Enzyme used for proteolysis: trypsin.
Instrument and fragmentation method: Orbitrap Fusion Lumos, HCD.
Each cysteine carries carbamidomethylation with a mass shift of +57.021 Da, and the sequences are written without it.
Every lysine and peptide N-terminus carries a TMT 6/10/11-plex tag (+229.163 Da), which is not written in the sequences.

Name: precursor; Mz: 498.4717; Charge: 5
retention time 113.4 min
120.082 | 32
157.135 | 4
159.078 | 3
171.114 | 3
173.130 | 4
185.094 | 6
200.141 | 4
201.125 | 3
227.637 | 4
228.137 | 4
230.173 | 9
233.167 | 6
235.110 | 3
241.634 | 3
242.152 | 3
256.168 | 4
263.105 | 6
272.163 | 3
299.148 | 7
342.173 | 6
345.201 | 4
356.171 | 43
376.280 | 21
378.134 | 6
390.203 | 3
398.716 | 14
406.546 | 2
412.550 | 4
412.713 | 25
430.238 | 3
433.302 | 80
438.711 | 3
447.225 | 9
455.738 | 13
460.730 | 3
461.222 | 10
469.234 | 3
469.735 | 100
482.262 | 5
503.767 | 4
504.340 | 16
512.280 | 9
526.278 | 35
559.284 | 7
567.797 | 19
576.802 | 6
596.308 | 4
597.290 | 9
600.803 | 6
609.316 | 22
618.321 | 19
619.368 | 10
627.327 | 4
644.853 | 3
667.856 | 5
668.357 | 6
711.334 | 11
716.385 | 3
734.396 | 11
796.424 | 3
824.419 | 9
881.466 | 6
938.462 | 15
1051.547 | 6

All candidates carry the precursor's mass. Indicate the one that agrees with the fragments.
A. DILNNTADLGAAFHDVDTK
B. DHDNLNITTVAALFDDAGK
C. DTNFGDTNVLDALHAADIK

The answer is B, DHDNLNITTVAALFDDAGK. Matches among the b and y ions: 2 for A, 21 for B and 2 for C.

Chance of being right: 0.99
Interpreted peaks: immonium F (120.082), internal-VA (171.114), internal-TV-CO (173.130), internal-NL-CO (200.141), internal-TV (201.125), internal-NL (228.137), tag ion (230.173), internal-FD-CO (235.110), b2 2+ (241.634), internal-VAA (242.152), internal-AAL (256.168), internal-FD (263.105), internal-TVA (272.163), b3 2+ (299.148), b1 (345.201), b4 2+ (356.171), y1 (376.280), internal-FDD (378.134), b5 2+ (412.713), internal-NITT (430.238), y2 (433.302), b6-H2O 2+ (460.730), b6-NH3 2+ (461.222), b6 2+ (469.735), b2 (482.262), y3 (504.340), b7 2+ (526.278), b8-H2O 2+ (567.797), b8 2+ (576.802), b3 (597.290), b9-H2O 2+ (618.321), y4 (619.368), b9 2+ (627.327), b10-H2O 2+ (667.856), b10-H2O 2+ isotope (668.357), b4 (711.334), y5-H2O (716.385), y5 (734.396), a5 (796.424), b5 (824.419), y6 (881.466), b6 (938.462), b7 (1051.547)